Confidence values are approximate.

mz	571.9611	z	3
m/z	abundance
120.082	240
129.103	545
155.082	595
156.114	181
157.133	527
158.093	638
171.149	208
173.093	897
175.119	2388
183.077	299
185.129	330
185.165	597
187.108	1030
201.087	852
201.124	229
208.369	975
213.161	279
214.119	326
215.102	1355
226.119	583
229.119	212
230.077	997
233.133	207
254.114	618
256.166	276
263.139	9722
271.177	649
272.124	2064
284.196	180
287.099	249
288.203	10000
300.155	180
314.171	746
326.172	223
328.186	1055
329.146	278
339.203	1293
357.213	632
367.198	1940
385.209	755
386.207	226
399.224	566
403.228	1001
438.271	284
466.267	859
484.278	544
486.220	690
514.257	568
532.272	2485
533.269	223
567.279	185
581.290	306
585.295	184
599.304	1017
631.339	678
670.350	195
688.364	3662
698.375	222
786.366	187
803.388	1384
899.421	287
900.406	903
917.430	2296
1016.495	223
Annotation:
y1 175.119
y2 288.203
y3 403.228
y4 532.272
y5 631.339
y6 688.364
y7 803.388
y8 917.430
y9 1016.495
b2 201.087
b3 272.124
b4 385.209
b5 484.278
b6 599.304
b7 698.375
y1-NH3 158.093
y2-NH3 271.177
y3-NH3 386.207
y4-H2O 514.257
y6-H2O 670.350
y7-NH3 786.366
y8-H2O 899.421
y8-NH3 900.406
b2-H2O 183.077
b3-H2O 254.114
b4-H2O 367.198
b5-H2O 466.267
b6-H2O 581.290
a2 173.093
a4 357.213
internal-AL-CO 157.133
internal-AL 185.129
internal-LV-CO 185.165
internal-VD-CO 187.108
internal-VE-CO 201.124
internal-LV 213.161
internal-VN 214.119
internal-VD 215.102
internal-VE 229.119
internal-ND 230.077
internal-AAL 256.166
internal-ALV 284.196
internal-NDG 287.099
internal-VDV 314.171
internal-LVD 328.186
internal-VND 329.146
internal-ALVD 399.224
Suggested sequence: EAALVDVVNDGVEDLR
Probability correct: 99%
PTMs: none
Theoretical neutral mass: 1712.8581 Da
Share of listed intensity explained: 74%
Source protein: glutathione transferase (GSTP1, A0ABI7Z468)
Location: 314-329
Neutral mass: 1712.861 Da

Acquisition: The sample originates from Felis catus. The peptides result from digestion with trypsin. Tandem mass spectra were obtained on Q Exactive HF by means of HCD fragmentation.